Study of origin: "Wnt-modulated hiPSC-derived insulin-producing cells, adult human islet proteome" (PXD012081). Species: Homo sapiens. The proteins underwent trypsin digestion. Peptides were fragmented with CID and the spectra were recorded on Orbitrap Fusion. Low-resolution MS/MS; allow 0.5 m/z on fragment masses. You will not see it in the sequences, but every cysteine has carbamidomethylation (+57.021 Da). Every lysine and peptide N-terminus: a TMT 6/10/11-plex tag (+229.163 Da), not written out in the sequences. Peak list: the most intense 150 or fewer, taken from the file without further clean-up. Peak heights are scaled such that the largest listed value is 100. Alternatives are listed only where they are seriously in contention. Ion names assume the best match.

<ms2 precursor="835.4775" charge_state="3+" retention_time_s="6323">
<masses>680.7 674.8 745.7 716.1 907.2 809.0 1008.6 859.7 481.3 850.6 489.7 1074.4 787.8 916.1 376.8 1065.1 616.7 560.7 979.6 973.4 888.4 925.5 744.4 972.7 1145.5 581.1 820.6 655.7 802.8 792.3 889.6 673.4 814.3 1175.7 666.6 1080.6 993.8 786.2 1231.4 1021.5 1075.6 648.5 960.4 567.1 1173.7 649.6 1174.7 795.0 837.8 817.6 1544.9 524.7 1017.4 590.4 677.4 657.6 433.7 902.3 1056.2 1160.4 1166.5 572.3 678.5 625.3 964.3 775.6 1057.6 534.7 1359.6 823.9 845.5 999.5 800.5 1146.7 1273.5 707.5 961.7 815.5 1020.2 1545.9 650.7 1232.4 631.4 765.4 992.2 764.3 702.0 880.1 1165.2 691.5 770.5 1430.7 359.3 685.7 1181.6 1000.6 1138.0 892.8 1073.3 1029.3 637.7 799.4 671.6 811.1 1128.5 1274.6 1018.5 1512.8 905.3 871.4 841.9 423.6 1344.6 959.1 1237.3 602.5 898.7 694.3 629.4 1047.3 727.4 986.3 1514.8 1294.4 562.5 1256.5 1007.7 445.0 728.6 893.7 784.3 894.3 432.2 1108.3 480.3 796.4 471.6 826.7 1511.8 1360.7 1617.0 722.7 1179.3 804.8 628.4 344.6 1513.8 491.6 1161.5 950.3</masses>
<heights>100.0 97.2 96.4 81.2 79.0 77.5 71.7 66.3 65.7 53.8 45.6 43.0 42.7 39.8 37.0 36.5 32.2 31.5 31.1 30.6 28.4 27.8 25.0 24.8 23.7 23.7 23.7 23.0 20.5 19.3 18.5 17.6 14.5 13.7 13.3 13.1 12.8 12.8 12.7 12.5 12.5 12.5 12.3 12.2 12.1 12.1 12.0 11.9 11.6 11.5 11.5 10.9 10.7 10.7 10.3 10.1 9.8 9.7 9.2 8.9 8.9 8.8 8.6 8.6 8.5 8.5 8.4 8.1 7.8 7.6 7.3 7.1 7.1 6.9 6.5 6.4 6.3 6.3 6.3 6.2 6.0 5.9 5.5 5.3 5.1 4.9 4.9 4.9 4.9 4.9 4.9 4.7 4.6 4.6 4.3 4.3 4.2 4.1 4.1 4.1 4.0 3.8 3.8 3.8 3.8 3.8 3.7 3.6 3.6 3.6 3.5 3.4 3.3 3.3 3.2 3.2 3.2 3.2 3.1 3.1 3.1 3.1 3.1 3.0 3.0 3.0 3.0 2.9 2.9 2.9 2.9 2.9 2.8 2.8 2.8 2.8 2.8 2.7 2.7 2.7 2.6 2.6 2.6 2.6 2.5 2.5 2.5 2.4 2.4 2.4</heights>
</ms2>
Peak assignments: 560.7 = y3 +ALK, 674.8 = y4 +N, 787.8 = y5 +I, 888.4 = y6 +T, 1017.4 = y7 +E, 1544.9 = y13, 845.5 = b3 +EKE, 481.3 = b4++ +D, 524.7 = b5++ +S, 581.1 = b6++ +L, 616.7 = b7++ +A, 680.7 = b8++ +Q, 1430.7 = b9 +A, 716.1 = b9++, 744.4 = b10++ +G, 1617.0 = b11 +E, 809.0 = b11++, 859.7 = b12++ +T, 916.1 = b13++ +I, 973.4 = b14++ +N, 1008.6 = b15++ +A, 1065.1 = b16++ +L, 850.6 = b12-H2O++, 907.2 = b13-H2O++, 964.3 = b14-H2O++, 1056.2 = b16-H2O++, 817.6 = a3, 889.6 = y6 M+1, 1018.5 = y7 M+1, 1545.9 = y13 M+1
Possible identities:
1. EKEDSLAQAGETINALK 99%
Modified residues: only the fixed ones
Chemical formula: C100[13C]12H189N24[15N]3O36
Bonds covered: 14 of 16
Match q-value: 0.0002
Source protein: Mitotic spindle assembly checkpoint protein MAD1 (MAD1L1, Q9Y6D9)
Organism: Homo sapiens
Observed mass: 2503.411 Da